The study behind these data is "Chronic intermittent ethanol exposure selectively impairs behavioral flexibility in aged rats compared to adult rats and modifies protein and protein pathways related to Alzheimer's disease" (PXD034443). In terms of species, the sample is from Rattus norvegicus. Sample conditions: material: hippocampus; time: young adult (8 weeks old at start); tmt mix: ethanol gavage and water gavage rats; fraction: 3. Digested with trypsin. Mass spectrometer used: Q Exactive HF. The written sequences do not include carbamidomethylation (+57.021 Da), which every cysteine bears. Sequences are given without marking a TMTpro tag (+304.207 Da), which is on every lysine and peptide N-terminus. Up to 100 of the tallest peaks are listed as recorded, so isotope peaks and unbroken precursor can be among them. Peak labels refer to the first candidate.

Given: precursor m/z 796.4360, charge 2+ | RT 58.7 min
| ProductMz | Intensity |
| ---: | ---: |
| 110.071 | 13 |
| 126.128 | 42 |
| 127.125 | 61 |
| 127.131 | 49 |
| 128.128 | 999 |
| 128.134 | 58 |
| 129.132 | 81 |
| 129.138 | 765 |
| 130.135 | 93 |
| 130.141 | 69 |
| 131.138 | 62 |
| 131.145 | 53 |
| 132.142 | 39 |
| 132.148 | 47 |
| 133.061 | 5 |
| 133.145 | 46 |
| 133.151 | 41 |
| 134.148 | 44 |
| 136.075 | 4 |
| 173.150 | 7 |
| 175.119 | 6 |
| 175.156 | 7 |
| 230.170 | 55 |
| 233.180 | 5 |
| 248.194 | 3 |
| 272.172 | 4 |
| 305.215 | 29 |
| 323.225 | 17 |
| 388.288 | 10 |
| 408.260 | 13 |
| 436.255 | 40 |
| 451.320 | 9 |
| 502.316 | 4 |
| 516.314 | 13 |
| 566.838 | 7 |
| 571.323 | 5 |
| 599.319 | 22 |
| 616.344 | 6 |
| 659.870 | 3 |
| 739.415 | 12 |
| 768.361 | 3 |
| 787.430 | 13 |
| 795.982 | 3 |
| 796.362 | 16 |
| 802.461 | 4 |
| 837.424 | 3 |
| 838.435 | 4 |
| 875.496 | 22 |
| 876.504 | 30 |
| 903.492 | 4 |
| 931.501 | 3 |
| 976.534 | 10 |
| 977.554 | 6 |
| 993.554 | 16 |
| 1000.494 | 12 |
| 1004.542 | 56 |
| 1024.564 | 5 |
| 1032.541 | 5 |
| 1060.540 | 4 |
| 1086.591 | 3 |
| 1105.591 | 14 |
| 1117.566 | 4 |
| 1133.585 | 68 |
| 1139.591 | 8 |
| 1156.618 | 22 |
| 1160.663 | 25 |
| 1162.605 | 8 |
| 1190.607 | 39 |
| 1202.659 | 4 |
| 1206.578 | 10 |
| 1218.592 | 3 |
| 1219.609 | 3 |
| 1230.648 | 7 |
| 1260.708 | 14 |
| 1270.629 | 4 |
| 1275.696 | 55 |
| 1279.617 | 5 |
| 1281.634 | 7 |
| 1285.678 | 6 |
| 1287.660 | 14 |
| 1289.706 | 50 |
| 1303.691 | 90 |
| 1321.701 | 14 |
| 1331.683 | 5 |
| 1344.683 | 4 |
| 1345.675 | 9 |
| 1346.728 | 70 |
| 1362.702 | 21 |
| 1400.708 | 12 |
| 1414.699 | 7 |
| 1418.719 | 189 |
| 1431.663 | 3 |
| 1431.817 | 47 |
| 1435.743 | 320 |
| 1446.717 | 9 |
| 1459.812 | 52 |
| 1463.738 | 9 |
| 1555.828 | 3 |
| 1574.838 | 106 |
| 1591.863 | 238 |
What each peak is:
- reporter, 126.128
- reporter, 127.125
- reporter, 127.131
- reporter, 128.128
- reporter, 128.134
- reporter, 129.132
- reporter, 129.138
- reporter, 130.135
- reporter, 130.141
- reporter, 131.138
- reporter, 131.145
- reporter, 132.142
- reporter, 132.148
- reporter, 133.145
- reporter, 133.151
- reporter, 134.148
- imm Y, 136.075
- intact tag, 305.215
- a1, 408.260
- b1, 436.255
- a2, 571.323
- b2, 599.319
- p-H2O++, 787.430
- y6-NH3, 976.534
- y6, 993.554
- y7-NH3, 1139.591
- y7, 1156.618
- b4, 1160.663
- b5, 1289.706
- b6, 1346.728
- a7, 1431.817
- b7, 1459.812
- p, 1591.863
Candidates, best first:
* MYKEEGLN: very strong
Mods: only the fixed ones; Error: +0.1 ppm; Intensity explained: 69%; Backbone bonds with an ion: 6 of 7; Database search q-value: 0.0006; Order not shown by the fragments: K3-E4